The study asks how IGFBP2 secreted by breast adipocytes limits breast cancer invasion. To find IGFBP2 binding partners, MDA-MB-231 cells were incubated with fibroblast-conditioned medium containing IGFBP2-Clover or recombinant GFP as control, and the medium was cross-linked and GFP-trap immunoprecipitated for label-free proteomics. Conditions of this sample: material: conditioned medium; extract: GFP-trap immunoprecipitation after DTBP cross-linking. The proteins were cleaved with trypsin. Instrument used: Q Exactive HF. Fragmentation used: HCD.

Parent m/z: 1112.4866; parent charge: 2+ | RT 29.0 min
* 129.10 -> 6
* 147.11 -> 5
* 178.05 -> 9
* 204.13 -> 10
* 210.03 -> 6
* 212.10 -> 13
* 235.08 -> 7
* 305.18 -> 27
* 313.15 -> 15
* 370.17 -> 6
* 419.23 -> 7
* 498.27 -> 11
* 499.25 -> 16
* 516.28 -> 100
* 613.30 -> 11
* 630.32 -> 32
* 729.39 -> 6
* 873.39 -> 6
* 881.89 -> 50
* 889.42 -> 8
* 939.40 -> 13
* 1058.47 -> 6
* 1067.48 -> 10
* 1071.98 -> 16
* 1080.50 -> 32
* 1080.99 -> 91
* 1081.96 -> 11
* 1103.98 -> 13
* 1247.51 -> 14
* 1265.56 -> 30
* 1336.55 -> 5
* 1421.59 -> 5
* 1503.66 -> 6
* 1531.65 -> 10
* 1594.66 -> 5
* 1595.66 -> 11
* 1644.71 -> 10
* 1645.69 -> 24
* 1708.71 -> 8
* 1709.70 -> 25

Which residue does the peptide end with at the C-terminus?
Lysine, written K.

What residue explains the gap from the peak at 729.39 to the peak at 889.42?
The match is cysteine (C) with carbamidomethylation: gap 160.03, residue mass 160.03.

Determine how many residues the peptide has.
The peptide is 19 residues long.

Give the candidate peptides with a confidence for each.
M[Oxidation]SLNGQRGEC[Carbamidomethyl]WC[Carbamidomethyl]VNPNTGK
Posterior probability: 99%
Other possibilities: none found

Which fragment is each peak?
129.10: y1-H2O+, 147.11: y1+, 204.13: y2+, 212.10: internal-NP, 235.08: b2+, 305.18: y3+, 313.15: internal-PNT, 370.17: internal-PNTG, 419.23: y4+, 498.27: y5-H2O+, 499.25: y5-NH3+, 516.28: y5+, 613.30: y6-NH3+, 630.32: y6+, 729.39: y7+, 881.89: y15++, 889.42: y8+, 1058.47: y9-NH3+, 1080.50: precursor-CH4SO++, 1103.98: precursor-NH3++, 1421.59: y12+, 1594.66: b13+, 1644.71: b14-CH4SO+, 1708.71: b14+

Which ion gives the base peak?
m/z 516.28 represents y5+, namely the last 5 residues (PNTGK), charge 1+.